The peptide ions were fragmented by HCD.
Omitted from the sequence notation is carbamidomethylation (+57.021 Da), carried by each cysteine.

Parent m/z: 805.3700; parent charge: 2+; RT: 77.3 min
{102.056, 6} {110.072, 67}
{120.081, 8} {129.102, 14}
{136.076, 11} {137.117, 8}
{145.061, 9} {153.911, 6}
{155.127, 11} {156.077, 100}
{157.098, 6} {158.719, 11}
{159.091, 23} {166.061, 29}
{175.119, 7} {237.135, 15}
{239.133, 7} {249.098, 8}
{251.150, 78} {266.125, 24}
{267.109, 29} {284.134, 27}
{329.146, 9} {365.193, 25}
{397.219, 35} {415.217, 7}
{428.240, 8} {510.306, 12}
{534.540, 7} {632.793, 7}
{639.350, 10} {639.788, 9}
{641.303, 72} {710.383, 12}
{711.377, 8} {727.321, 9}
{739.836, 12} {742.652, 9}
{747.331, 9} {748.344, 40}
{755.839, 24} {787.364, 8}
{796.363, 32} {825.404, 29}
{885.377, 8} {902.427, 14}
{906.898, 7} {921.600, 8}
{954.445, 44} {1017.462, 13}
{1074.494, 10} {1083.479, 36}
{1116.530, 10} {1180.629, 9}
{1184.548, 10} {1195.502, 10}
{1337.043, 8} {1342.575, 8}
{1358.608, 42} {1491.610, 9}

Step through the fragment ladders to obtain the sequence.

The precursor m/z of 805.3700 at charge 2+ translates to a neutral mass of 1608.725 Da.

y ladder as read from the C-terminus, with water plus a proton (19.018) as the base:
y1 156.077: +137.059 = H
y2 284.134: +128.057 = Q
y3 397.219: +113.085 = L/I
y4 510.306: +113.087 = L/I
y5 639.350: +129.044 = E
y6 710.383: +71.033 = A
y7 825.404: +115.021 = D
y8 954.445: +129.041 = E
y9 1083.479: +129.034 = E
The whole peptide (MH+) lies 526.25 above the last y ion, matching a gap, left open

b series (read from the N-terminus; start 1.007, a proton):
b(n) 157.098: +156.091 = a mass that would fit R, or G + V
b(n) 329.146: +172.048 = a mass that would fit D + G

Given the precursor mass, the b ion at 329.146 and the y ion at 1083.479 break bonds that are 198.12 apart: a mass that would fit P + T

Result: {156.091}{172.048}{198.12}EEDAELLQH, incomplete where a mass is shown. Leu and Ile weigh the same, so both are written L.

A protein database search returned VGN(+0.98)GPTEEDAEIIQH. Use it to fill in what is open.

VG weighs 156.090, for the gap of 156.091.
N(+0.98)G weighs 172.048, for the gap of 172.048.
PT weighs 198.100, for the gap of 198.12.
The whole peptide comes to 1608.727 Da, against 1608.725 measured.

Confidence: 99%
Peaks accounted for: [(102.056, "E immonium"), (110.072, "H immonium"), (129.102, "a2+"), (156.077, "y1+"), (157.098, "b2+"), (266.125, "y2-H2O+"), (267.109, "y2-NH3+"), (284.134, "y2+"), (329.146, "b4+"), (397.219, "y3+"), (510.306, "y4+"), (632.793, "y11-NH3++"), (639.350, "y5+"), (641.303, "y11++"), (710.383, "y6+"), (727.321, "y13++"), (747.331, "y14-NH3++"), (755.839, "y14++"), (796.363, "prec-H2O++"), (825.404, "y7+"), (954.445, "y8+"), (1083.479, "y9+"), (1184.548, "y10+"), (1195.502, "b12-H2O+")]